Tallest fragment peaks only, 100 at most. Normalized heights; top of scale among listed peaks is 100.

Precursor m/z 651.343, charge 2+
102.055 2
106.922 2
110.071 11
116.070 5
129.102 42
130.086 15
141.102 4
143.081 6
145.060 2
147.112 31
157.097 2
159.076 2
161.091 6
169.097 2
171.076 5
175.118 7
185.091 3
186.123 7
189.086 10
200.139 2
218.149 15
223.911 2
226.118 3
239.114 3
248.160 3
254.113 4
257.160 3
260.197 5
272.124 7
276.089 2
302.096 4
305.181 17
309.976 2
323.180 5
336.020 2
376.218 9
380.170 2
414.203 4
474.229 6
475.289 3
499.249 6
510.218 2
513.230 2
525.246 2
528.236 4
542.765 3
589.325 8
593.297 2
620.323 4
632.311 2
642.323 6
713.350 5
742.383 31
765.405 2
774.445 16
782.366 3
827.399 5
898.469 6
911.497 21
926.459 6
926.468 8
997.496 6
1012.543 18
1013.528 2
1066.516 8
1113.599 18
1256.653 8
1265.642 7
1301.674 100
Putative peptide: STTTHK[+57.0215]NVASAK (probable)
Modified residues: carbamidomethylation on K6
Matched intensity: 73%
Cleavages seen: 10 of 11
Neutral mass: 1300.671 Da
Order taken from the database: S1-T2
Assignments: H immonium (110.071), y1-H2O (129.102), y1-NH3 (130.086), y1 (147.112), AS internal (159.076), a2 (161.091), b2-H2O (171.076), b2 (189.086), y2-H2O (200.139), y2 (218.149), TH internal (239.114), b3-H2O (272.124), y3 (305.181), HK[+57.0215] internal (323.180), y4 (376.218), b7++ (414.203), y5 (475.289), b9++ (499.249), b5 (528.236), b10++ (542.765), y6 (589.325), b6 (713.350), y7 (774.445), b7 (827.399), a8 (898.469), y8 (911.497), b8 (926.468), b9 (997.496), y9 (1012.543), b10-H2O (1066.516), y10 (1113.599), precursor (1301.674)

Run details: Peptides were generated by digestion with trypsin. Instrument for these spectra: Q Exactive. Processing: isotope clusters collapsed and converted to charge 1; other peaks left as measured.